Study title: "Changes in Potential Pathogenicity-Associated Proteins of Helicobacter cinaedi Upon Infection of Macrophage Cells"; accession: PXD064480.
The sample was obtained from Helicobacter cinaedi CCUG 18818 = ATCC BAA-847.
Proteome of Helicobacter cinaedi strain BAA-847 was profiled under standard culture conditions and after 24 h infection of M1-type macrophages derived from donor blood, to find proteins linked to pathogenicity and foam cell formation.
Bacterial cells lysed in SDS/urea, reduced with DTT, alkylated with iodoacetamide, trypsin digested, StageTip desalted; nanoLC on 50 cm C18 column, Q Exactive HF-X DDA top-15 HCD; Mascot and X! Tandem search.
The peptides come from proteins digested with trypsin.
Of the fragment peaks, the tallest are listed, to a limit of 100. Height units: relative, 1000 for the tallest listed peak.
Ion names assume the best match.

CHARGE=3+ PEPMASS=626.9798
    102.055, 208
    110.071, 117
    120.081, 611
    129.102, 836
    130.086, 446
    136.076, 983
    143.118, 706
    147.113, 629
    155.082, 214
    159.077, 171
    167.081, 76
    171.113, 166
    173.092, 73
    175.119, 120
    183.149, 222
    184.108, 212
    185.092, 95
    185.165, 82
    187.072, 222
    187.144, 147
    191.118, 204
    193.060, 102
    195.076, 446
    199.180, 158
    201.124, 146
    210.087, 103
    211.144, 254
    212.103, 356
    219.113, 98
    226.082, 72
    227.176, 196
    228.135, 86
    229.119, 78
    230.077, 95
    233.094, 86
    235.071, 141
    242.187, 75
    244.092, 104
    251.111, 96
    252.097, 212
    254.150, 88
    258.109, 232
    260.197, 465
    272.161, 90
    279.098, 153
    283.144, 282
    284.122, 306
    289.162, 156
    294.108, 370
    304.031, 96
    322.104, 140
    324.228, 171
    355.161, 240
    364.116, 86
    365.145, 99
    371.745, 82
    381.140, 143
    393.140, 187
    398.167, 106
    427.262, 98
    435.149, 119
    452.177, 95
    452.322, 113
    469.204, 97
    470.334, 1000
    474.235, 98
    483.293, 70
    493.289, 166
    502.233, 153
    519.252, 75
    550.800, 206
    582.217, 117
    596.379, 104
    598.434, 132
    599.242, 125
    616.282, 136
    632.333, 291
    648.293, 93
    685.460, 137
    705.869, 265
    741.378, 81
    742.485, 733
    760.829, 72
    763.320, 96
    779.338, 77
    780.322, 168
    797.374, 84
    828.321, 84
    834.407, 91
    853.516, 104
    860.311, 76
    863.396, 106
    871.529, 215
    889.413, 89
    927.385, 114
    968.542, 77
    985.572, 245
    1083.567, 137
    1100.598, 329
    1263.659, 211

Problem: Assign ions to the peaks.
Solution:
y1 +K 147.113
y2 +L 260.197
y3²⁺ +I 187.144
y4 +P 470.334
y5 +K 598.434
y6 +S 685.460
y7 +G 742.485
y7²⁺ 371.745
y8 +E 871.529
y9 +N 985.572
y9²⁺ 493.289
y10 +D 1100.598
y10²⁺ 550.800
y11 +Y 1263.659
y11²⁺ 632.333
y12²⁺ +F 705.869
y13²⁺ +A 741.378
b2 +NP 212.103
b4 +GE 398.167
b5 +A 469.204
b7 +FY 779.338
y1-H2O 129.102
y1-NH3 130.086
y2-H2O 242.187
y4-H2O 452.322
y8-H2O 853.516
y8-H2O²⁺ 427.262
y9-NH3 968.542
y10-NH3 1083.567
b2-NH3 195.076
b3-H2O 251.111
b3-NH3 252.097
b4-NH3 381.140
b5-NH3 452.177
b6-NH3 599.242
a2 184.108
int. PG 155.082
int. GE-CO 159.077
int. PI-CO 183.149
int. GE 187.072
int. AF-CO 191.118
int. IL-CO 199.180
int. PI 211.144
int. AF 219.113
int. NE-H2O 226.082
int. IL 227.176
int. DN 230.077
int. NE 244.092
int. GEA 258.109
int. YD 279.098
int. PGE 284.122
int. PIL 324.228
int. PGEA 355.161
int. YDN 393.140
int. PGEAF 502.233
imm. E 102.055
imm. F 120.081
imm. Y 136.076

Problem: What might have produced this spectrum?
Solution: NPGEAFYDNEGSKPILK
Match probability: 99%

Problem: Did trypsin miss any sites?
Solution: No.

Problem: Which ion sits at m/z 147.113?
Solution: The annotation at m/z 147.113 is y1, which stands for the last residue (K), charge 1+.

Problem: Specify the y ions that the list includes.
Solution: y1, y2, y3, y4, y5, y6, y7, y8, y9, y10, y11, y12 and y13.